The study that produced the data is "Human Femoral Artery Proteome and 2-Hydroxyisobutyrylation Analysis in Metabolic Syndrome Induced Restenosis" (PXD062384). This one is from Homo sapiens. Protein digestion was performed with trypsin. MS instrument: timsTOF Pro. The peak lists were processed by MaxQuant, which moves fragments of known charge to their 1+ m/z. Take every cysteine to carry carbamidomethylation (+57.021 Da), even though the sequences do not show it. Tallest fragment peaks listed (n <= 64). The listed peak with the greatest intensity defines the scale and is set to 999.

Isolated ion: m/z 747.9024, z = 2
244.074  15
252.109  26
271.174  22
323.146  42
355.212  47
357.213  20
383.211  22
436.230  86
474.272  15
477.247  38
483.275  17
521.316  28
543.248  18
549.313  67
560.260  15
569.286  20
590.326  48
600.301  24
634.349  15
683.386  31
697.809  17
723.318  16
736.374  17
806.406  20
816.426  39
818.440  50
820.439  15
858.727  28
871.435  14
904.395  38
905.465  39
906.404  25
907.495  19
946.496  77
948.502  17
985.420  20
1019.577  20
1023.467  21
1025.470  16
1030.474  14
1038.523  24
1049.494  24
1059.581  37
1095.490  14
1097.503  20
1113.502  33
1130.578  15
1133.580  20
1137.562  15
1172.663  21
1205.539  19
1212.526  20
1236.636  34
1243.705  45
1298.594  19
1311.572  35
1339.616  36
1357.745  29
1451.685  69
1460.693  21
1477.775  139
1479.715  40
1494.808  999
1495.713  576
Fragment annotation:
252.11	b2
323.15	b3
436.23	b4
477.25	y4
521.32	a5
549.31	b5
590.33	y5
806.41	b7
818.44	y7
946.50	y8
1059.58	y9
1172.66	y10
1243.71	y11
1357.75	y12
1494.81	parent
Likeliest peptide: HNALIQEVISQSR (confidence 99%)
Modified residues: none
Calculated monoisotopic mass: 1493.7950 Da
Matched intensity: 47%
Bonds covered: 9 of 12
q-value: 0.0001
Protein: Cullin-2 (CUL2, Q13617)
Organism: Homo sapiens